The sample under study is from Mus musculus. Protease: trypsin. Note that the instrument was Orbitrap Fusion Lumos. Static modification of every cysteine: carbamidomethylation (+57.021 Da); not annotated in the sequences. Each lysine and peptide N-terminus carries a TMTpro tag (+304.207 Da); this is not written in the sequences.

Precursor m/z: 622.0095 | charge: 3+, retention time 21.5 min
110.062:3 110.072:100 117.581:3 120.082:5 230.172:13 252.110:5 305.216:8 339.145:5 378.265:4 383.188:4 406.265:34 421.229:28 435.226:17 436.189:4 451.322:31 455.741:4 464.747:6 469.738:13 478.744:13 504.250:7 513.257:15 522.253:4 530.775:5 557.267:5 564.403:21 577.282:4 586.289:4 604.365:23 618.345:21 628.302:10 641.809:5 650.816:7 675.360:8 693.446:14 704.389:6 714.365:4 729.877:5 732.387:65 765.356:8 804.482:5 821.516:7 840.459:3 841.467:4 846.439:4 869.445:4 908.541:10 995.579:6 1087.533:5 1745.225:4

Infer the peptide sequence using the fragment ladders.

Precursor neutral mass is 1863.007 Da (m/z 622.0095, charge state 3+).

The y ions, taken from the C-terminus, build up from water plus a proton (19.018):
y1 451.322: +432.304 = K(+304.21)
y2 564.403: +113.081 = L/I
y3 693.446: +129.043 = E
y4 821.516: +128.070 = Q
y5 908.541: +87.025 = S
y6 995.579: +87.038 = S
MH+ exceeds the last y ion by 868.43, corresponding to an unread stretch

b series | from N-terminus | start H+ (1.007):
b1 406.265: +405.258 = T with the terminal +304.21
b3 618.345: +212.080 = possibly D + P
b4 675.360: +57.015 = G
b5 732.387: +57.027 = G
b6 869.445: +137.058 = H

Reading, N- to C-terminus: T<gap 212.080>GGHSSQELK (unresolved stretches are given as masses). Each L may be isoleucine.

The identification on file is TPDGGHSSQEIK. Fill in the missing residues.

212.080 = PD (calculated 212.080)
Its calculated mass is 1862.998 Da, and the precursor gives 1863.007.

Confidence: 0.99
Identified fragments:
110.072  immonium H
252.110  int(GGH)
305.216  cleaved tag
339.145  int(GGHS)
378.265  a1
406.265  b1
435.226  b6²⁺
451.322  y1
469.738  b7-H2O²⁺
478.744  b7²⁺
513.257  b8-H2O²⁺
522.253  b8²⁺
564.403  y2
577.282  b9-H2O²⁺
586.289  b9²⁺
618.345  b3
641.809  b10-H2O²⁺
650.816  b10²⁺
675.360  b4
693.446  y3
704.389  a5
714.365  b5-H2O
729.877  y11²⁺
732.387  b5
804.482  y4-NH3
821.516  y4
869.445  b6
908.541  y5
995.579  y6